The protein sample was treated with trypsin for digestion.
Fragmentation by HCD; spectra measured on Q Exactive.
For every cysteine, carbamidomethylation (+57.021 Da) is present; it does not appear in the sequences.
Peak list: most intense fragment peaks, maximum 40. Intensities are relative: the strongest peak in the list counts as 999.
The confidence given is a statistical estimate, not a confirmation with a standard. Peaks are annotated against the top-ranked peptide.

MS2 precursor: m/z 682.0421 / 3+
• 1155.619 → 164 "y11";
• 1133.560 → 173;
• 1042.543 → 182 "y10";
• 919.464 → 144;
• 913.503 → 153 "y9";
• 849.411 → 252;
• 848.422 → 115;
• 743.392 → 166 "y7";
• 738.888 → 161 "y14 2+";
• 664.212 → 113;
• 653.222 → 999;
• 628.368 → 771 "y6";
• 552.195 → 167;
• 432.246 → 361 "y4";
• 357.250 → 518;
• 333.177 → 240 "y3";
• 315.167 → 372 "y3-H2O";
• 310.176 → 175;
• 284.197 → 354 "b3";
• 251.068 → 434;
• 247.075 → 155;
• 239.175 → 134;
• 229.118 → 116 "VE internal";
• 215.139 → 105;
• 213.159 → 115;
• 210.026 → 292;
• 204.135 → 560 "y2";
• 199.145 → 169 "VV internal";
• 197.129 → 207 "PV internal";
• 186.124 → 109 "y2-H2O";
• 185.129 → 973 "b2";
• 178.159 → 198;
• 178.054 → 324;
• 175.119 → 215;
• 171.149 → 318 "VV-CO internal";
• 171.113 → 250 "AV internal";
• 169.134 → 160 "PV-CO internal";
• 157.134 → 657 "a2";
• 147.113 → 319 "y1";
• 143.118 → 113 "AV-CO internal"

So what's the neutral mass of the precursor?
Evaluating 3 × (m/z − 1.00728) gives 2043.104 Da.

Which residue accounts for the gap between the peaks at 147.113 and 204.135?
The gap is 57.022, which matches glycine (G), residue mass 57.021.

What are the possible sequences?
LAVVANPSHLEAVDPVVEGK - 0.99